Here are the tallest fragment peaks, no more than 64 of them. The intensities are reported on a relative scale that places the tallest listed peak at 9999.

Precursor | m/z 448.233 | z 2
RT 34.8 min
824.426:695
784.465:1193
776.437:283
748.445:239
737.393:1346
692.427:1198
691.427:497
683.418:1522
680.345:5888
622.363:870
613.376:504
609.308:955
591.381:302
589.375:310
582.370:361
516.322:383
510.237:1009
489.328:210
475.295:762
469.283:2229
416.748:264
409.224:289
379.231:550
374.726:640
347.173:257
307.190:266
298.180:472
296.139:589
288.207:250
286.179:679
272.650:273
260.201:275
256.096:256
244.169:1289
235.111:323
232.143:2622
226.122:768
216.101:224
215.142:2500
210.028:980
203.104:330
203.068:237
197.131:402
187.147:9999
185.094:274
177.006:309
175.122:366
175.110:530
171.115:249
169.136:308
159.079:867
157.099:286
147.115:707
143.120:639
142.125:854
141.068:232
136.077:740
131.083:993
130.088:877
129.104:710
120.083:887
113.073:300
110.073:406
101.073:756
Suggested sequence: ASDFSQLK
Estimated probability: 0.90
Other possibilities: n/a
Modified residues: none
Chemical formula: C39H62N10O14
Calculated monoisotopic mass: 894.4447 Da
Identified fragments: 101.07 -> immonium Q | 120.08 -> immonium F | 129.10 -> y1-H2O | 130.09 -> y1-NH3 | 131.08 -> a2 | 141.07 -> b2-H2O | 147.12 -> y1 | 159.08 -> b2 | 256.10 -> b3-H2O | 260.20 -> y2 | 475.30 -> y4 | 622.36 -> y5 | 737.39 -> y6 | 824.43 -> y7

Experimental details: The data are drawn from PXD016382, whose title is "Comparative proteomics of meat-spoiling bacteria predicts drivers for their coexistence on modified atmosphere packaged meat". Sample conditions: material: bacterial cells; medium: meat simulation medium; time: exponential growth phase. Proteins were subjected to digestion with trypsin. How were the spectra acquired? On Q Exactive HF-X, using HCD.